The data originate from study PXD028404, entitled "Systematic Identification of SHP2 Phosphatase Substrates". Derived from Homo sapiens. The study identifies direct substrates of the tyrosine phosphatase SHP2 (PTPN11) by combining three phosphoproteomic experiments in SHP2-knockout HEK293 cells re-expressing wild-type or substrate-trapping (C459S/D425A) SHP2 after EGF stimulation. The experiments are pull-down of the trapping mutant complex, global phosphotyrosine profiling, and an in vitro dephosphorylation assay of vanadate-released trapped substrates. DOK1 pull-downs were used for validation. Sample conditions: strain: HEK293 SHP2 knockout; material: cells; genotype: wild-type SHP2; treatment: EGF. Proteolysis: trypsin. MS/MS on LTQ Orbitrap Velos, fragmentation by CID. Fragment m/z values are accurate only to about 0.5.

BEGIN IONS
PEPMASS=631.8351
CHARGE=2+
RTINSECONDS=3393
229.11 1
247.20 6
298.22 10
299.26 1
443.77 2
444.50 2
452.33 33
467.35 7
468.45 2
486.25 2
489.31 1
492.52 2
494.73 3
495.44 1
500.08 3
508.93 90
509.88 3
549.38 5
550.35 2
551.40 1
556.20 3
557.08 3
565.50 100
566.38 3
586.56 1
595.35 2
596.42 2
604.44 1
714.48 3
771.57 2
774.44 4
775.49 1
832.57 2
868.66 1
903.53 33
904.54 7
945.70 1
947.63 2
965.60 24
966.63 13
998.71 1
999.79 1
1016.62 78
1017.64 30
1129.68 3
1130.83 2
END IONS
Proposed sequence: LPSPPGPQELLD
Match confidence: confident, 99%
Theoretical neutral mass: 1261.6554 Da
Error: +0.2 ppm
Share of listed intensity explained: 44%
From protein: Docking protein 1 (DOK1, Q99704)
Organism: Homo sapiens
Specificity: one end was not made by the enzyme
Marked peaks:
1016.62	b10
903.53	b9
1017.64	b10 isotope
965.60	y9
966.63	y9 isotope
298.22	b3
904.54	b9 isotope
247.20	y2
549.38	b6
774.44	b8
714.48	y6
1129.68	b11
550.35	b6 isotope
1130.83	b11 isotope
489.31	y4
775.49	b8 isotope